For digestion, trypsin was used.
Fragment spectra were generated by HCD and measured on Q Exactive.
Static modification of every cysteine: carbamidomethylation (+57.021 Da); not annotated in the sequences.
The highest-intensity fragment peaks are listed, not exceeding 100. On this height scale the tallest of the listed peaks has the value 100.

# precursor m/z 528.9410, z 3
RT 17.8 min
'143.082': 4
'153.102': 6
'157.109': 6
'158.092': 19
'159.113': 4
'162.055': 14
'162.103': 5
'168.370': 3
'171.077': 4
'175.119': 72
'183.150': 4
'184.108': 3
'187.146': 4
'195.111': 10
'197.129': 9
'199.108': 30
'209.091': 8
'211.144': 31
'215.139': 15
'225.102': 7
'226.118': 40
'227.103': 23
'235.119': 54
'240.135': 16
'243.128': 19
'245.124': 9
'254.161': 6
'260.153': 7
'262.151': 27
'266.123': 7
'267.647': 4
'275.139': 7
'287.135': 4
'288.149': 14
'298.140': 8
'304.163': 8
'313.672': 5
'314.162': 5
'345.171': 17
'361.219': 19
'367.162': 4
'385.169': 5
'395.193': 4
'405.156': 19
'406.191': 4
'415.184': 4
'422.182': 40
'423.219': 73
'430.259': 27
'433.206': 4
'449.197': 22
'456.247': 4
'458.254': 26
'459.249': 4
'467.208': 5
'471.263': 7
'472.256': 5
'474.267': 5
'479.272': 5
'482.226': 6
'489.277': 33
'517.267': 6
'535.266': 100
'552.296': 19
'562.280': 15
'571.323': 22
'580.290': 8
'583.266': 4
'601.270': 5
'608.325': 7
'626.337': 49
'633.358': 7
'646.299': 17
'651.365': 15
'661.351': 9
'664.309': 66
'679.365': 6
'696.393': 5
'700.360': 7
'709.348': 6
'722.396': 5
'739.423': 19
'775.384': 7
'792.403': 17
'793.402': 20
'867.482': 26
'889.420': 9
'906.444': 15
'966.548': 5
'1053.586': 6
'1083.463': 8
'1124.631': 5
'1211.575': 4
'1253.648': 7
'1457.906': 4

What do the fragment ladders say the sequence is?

Precursor m/z = 528.9410, charge = 3+, neutral mass = 1583.801 Da.

y ions, from the C-terminus, starting at water plus a proton (19.018):
y1 175.119: +156.101 = R
y2 262.151: +87.032 = S
y3 422.182: +160.031 = C(+57.02)
y4 535.266: +113.084 = L/I
y5 664.309: +129.043 = E
y6 792.403: +128.094 = K
y7 906.444: +114.041 = N
Whole peptide (MH+) minus the last y ion: 678.36 = an unassigned stretch

b ladder from the N-terminus, baseline proton = 1.007:
b 467.208: +466.201 = an unassigned stretch
b 580.290: +113.082 = L/I
b 679.365: +99.075 = V
b 793.402: +114.037 = N

The steps fix [gap 466.201]LVNKELCSR, where a mass stands for residues that they leave open. Read L as L or I.

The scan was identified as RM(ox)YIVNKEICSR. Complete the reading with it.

Gap 466.201 -> RM(ox)Y (466.200)
The whole peptide comes to 1583.791 Da, against 1583.801 measured.

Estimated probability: 99%
What each peak is: 157.109 = y(1)-H2O, 158.092 = y(1)-NH3, 175.119 = y(1), 225.102 = b(3)-H2O^2+, 245.124 = y(2)-NH3, 262.151 = y(2), 405.156 = y(3)-NH3, 422.182 = y(3), 449.197 = b(3)-H2O, 467.208 = b(3), 535.266 = y(4), 552.296 = a(4), 562.280 = b(4)-H2O, 580.290 = b(4), 646.299 = y(5)-H2O, 651.365 = a(5), 661.351 = b(5)-H2O, 664.309 = y(5), 679.365 = b(5), 775.384 = b(6)-H2O, 792.403 = y(6), 793.402 = b(6), 889.420 = y(7)-NH3, 906.444 = y(7)
Probably co-isolated: HPPEASVQIHQVSR/3 at m/z 528.95, with 235.119 = b(2), 361.219 = y(3), 489.277 = y(4), 626.337 = y(5), 739.423 = y(6), 867.482 = y(7), 966.548 = y(8), 1053.586 = y(9)